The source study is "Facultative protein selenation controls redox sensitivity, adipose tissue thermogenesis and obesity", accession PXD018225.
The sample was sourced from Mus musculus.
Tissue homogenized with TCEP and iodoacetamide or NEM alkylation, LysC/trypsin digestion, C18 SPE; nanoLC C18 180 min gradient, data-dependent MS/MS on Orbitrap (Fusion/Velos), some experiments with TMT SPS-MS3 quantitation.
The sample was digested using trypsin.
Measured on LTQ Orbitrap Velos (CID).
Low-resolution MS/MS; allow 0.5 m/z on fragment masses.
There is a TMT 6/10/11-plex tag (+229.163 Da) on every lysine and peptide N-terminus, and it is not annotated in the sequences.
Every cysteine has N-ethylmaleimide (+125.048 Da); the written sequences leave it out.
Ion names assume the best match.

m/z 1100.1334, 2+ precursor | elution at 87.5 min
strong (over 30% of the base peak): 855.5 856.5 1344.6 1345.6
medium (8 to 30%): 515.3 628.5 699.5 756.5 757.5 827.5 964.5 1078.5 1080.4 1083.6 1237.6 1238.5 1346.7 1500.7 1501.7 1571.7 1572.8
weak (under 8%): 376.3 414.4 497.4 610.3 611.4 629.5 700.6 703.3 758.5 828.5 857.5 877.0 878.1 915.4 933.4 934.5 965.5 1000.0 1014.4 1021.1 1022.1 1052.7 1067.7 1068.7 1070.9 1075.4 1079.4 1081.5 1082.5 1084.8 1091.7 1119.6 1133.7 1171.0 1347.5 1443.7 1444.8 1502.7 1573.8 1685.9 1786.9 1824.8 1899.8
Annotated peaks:
376.3,y1
703.3,y3
933.4,y5
1119.6,y7
1344.6,y9
1443.7,y10
1500.7,y11
1571.7,y12
414.4,b2
515.3,b3
628.5,b4
699.5,b5
756.5,b6
855.5,b7
1080.4,b9
915.4,y5-H2O
1014.4,y6-H2O
497.4,b3-H2O
610.3,b4-H2O
827.5,a7
629.5,b4 13C
700.6,b5 13C
757.5,b6 13C
1081.5,b9 13C
Candidate: AITIAGVPQSVTECVK
Conf.: 0.99
Mods: only the fixed ones; Chemical formula: C92[13C]8H169N21[15N]2O29S; Calculated monoisotopic mass: 2198.2386 Da; Precursor mass error: +6.2 ppm; Backbone bonds with an ion: 10 of 15; Neutral mass: 2198.252 Da; Residues the ladder does not order: A1-I2, P8-Q9, S10-V11, T12-E13, C14-V15